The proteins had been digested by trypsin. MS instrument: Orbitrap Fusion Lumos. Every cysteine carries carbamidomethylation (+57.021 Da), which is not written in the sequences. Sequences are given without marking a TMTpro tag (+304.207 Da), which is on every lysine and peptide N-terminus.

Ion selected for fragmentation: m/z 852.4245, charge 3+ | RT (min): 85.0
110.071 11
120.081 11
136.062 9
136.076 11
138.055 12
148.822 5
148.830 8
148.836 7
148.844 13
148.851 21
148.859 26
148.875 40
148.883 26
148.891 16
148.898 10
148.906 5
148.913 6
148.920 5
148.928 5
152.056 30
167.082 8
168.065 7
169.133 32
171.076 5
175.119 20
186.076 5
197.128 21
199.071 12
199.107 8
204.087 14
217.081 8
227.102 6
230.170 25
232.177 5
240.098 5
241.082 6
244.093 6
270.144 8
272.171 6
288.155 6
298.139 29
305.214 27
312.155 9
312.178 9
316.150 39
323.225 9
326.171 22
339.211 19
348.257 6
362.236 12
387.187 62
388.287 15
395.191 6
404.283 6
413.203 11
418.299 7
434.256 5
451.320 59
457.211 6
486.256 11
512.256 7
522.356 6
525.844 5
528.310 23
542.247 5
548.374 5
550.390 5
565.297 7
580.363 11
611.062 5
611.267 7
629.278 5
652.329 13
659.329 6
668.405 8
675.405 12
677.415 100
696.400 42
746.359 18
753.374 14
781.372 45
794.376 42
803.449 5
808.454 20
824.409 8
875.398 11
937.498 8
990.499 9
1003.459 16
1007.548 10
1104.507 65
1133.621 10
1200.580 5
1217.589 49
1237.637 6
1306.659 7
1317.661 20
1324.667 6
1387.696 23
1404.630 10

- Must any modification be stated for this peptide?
  Yes, the peptide carries phosphorylation on S3.

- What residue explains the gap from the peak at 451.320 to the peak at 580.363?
  A gap of 129.043 fits glutamate (E), residue mass 129.043.

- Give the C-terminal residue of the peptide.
  Lysine (K).

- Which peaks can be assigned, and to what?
  451.320 (y1+), 580.363 (y2+), 677.415 (y3+), 339.211 (y3++), 808.454 (y4+), 937.498 (y5+), 1133.621 (y7+), 362.236 (b1+), 794.376 (b5+), 990.499 (b7+), 824.409 (y12-NH3++), 528.310 (b3-H3PO4+), 696.400 (b5-H3PO4+), 1007.548 (b8-H3PO4+), 1237.637 (b10-H3PO4+), 1324.667 (b11-H3PO4+), 1404.630 (b11-H2O+), 298.139 (internal VDT-H2O), 312.155 (internal PVD), 316.150 (internal VDT), 326.171 (internal PVE), 413.203 (internal PVDT), 457.211 (internal PVEM), 542.247 (internal PVDTE), 629.278 (internal PVDTES), 305.214 (intact tag)

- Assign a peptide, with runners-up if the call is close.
  GPS[Phospho]PAPVDTESPVEMPEK
Conf.: 99%
Also possible: none close

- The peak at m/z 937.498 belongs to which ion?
  m/z: 937.498 | Ion: y5+ | Description: the last 5 residues (EMPEK), charge 1+

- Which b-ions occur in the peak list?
  b1, b5 and b7.

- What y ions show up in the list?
  y1, y2, y3, y4, y5 and y7.